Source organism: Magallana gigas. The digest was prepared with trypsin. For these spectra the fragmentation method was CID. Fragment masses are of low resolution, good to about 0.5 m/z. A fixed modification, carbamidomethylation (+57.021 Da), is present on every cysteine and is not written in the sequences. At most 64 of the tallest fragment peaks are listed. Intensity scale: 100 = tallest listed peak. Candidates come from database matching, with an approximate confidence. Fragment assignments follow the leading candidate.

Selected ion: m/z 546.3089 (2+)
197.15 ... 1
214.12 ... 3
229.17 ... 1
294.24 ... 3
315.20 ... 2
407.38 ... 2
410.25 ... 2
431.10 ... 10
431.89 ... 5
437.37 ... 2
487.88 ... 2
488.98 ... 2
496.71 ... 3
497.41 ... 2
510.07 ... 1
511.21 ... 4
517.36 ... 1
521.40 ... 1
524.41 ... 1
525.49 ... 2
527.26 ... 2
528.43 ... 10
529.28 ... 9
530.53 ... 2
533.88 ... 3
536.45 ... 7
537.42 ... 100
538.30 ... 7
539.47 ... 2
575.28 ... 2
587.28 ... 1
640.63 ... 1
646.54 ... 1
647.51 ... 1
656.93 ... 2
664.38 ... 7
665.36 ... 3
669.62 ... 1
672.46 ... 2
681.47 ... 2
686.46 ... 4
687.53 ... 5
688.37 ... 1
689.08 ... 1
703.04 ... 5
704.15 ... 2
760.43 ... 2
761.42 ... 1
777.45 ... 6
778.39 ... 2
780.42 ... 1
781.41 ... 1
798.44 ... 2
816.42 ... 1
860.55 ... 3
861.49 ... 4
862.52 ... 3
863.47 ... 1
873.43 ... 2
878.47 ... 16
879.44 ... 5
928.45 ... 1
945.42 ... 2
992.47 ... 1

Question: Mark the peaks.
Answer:
b2: 214.12
y2: 294.24
b3: 315.20
y3: 407.38
y8(2+): 496.71
a5: 528.43
y4: 536.45
precursor-H2O(2+): 537.42
y5: 664.38
y5 M+1: 665.36
y6-NH3: 760.43
y6-NH3 M+1: 761.42
y6: 777.45
y6 M+1: 778.39
y7-H2O: 860.55
y7-NH3: 861.49
y7: 878.47
y7 M+1: 879.44

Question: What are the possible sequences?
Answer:
1) VNTLQELFK - 0.99

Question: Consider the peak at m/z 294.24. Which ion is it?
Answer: The peak at m/z 294.24 is the ion y2, which here means the last 2 residues (FK), charge 1+.